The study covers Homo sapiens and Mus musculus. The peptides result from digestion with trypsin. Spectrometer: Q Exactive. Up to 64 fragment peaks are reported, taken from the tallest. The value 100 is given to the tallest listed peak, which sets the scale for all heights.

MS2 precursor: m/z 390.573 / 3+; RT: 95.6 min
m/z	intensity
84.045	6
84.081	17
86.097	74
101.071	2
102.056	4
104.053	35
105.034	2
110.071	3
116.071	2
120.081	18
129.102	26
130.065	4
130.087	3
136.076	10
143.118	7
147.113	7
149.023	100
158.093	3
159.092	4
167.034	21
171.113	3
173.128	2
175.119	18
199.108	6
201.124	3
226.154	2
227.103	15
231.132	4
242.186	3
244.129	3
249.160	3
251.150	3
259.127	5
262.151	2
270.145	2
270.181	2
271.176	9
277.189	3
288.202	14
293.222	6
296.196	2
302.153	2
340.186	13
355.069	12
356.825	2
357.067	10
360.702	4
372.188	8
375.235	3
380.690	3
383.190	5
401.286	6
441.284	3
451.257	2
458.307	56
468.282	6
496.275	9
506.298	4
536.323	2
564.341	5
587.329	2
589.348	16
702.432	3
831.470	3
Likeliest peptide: LKPELMGLIR (secure, 99%)
Modifications: none
Elemental formula: C53H96N14O13S
Monoisotopic mass: 1168.7002 Da
Backbone bonds with an ion: 8 of 9
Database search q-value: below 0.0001
Precursor neutral mass: 1168.697 Da
Residues whose order the peaks leave open: L1-K2
Fragment assignments: 175.119: y1 | 288.202: y2 | 401.286: y3 | 458.307: y4 | 589.348: y5 | 702.432: y6 | 831.470: y7 | 242.186: b2 | 468.282: b4 | 158.093: y1-NH3 | 271.176: y2-NH3 | 441.284: y4-NH3 | 451.257: b4-NH3 | 564.341: b5-NH3 | 302.153: internal LMG | 340.186: internal PEL | 84.045: imm. E-H2O | 84.081: imm. K-NH3 | 86.097: imm. L/I | 102.056: imm. E | 104.053: imm. M